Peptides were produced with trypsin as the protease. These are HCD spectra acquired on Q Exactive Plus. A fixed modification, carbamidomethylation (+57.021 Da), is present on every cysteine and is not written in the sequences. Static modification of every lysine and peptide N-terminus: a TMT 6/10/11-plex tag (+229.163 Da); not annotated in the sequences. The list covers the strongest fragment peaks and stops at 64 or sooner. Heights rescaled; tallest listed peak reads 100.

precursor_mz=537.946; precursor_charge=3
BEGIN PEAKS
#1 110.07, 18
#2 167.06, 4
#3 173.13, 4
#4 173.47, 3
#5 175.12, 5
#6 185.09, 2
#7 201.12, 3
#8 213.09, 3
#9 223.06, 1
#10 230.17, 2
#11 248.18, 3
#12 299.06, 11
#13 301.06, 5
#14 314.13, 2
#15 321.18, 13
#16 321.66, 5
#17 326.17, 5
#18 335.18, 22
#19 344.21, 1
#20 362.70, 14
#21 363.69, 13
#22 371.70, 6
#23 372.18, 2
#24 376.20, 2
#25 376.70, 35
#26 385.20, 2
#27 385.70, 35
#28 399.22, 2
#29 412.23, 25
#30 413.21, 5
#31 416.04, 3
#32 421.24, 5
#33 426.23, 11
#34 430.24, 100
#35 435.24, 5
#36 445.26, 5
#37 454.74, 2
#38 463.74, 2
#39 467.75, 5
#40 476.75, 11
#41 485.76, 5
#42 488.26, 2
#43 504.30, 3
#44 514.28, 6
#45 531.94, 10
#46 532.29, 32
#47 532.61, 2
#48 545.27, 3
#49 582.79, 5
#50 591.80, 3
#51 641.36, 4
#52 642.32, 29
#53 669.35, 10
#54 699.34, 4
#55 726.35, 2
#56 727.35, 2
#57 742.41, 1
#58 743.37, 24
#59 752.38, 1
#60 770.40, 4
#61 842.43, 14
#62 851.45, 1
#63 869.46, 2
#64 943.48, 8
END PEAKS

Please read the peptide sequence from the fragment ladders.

A neutral mass of 1610.816 Da follows from the precursor at m/z 537.946 with charge 3+.

y series, read from the C-terminus, beginning at water plus a proton (19.018):
y1 175.12: +156.10 = R
y? 430.24: +255.12 = a gap that this step does not resolve
y? 545.27: +115.03 = D
y? 642.32: +97.05 = P
y? 743.37: +101.05 = T
y? 842.43: +99.06 = V
y? 943.48: +101.05 = T
The last y ion falls 668.34 short of MH+, which corresponds to a gap that this step does not resolve

b series, N-terminal residue first, counted from a proton (1.007):
b1 344.21: +343.20 = N with the terminal +229.16
b2 445.26: +101.05 = T
b3 532.29: +87.03 = S
b4 669.35: +137.06 = H
b5 770.40: +101.05 = T
b6 869.46: +99.06 = V

Combined: NTSHTVTPD<gap 255.12>R. These steps give only the mass of each gap.

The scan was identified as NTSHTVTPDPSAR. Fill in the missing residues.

PSA accounts for the 255.12 gap (calc. 255.122).
The peptide's calculated mass is 1610.822 Da.

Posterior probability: 0.99
Fragment assignments: 110.07 Imm-H, 173.13 int. TV-CO, 175.12 y1, 185.09 int. PS, 201.12 int. TV, 213.09 int. PD, 230.17 cleaved tag, 314.13 int. TPD, 321.66 y6^2, 326.17 b4-H2O^2, 335.18 b4^2, 344.21 b1, 372.18 y7^2, 376.70 b5-H2O^2, 385.70 b5^2, 399.22 int. TVTP, 412.23 y4-H2O, 413.21 y4-NH3, 426.23 b6-H2O^2, 430.24 y4, 435.24 b6^2, 445.26 b2, 476.75 b7-H2O^2, 485.76 b7^2, 504.30 a3, 514.28 b3-H2O, 531.94 p-H2O^3, 532.29 b3, 545.27 y5, 582.79 b9-H2O^2, 591.80 b9^2, 641.36 a4, 642.32 y6, 669.35 b4, 742.41 a5, 743.37 y7, 752.38 b5-H2O, 770.40 b5, 842.43 y8, 851.45 b6-H2O, 869.46 b6, 943.48 y9